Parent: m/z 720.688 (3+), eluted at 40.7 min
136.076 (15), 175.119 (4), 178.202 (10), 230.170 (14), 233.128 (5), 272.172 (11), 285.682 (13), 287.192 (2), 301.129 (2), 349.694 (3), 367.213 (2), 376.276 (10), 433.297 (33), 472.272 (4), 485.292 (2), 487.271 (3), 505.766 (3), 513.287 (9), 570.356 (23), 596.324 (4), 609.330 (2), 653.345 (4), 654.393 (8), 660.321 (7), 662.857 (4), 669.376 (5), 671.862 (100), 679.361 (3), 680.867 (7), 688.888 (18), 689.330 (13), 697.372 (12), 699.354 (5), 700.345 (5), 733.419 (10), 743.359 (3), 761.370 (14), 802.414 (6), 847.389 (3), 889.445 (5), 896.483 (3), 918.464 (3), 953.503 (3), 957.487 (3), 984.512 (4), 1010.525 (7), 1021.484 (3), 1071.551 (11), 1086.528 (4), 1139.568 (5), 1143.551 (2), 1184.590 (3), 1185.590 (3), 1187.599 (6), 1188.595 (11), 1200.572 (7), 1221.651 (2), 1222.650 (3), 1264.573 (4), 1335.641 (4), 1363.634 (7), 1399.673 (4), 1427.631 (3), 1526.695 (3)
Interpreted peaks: 376.276 -> y1, 433.297 -> y2, 570.356 -> y3, 285.682 -> y3++, 733.419 -> y4, 367.213 -> y4++, 896.483 -> y5, 953.503 -> y6, 1010.525 -> y7, 505.766 -> y7++, 1139.568 -> y8, 1399.673 -> y10, 700.345 -> y10++, 287.192 -> b1, 513.287 -> b3, 660.321 -> b4, 761.370 -> b5, 1021.484 -> b7, 1264.573 -> b10, 1427.631 -> b11, 596.324 -> b4-CH4SO, 697.372 -> b5-CH4SO, 743.359 -> b5-H2O, 957.487 -> b7-CH4SO, 1086.528 -> b8-CH4SO, 1143.551 -> b9-CH4SO, 1200.572 -> b10-CH4SO, 1363.634 -> b11-CH4SO, 1526.695 -> b12-CH4SO, 485.292 -> a3, 699.354 -> precursor-CH4SO+++, 136.076 -> immonium Y, 230.170 -> whole tag
Candidate sequences:
#1 [TMT6plex]-GPEM[Oxidation]TPYEGGYYHGK[TMT6plex] [0.99]
Molecular formula: C92[13C]8H144N20[15N]2O29S | Calculated mass: 2159.0399 Da | Share of listed intensity explained: 48% | Taxon: Mus musculus

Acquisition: organism=Mus musculus. Recorded for this sample: run type: fraction series; material: liver; genotype: Hlcs floxed; time: 24 h fasted; tmt mix: eGFP-injected control and iCre-injected Hlcs liver knockout; fraction: 16. Digestion protease: trypsin. Instrument and fragmentation method: Orbitrap Fusion Lumos, HCD.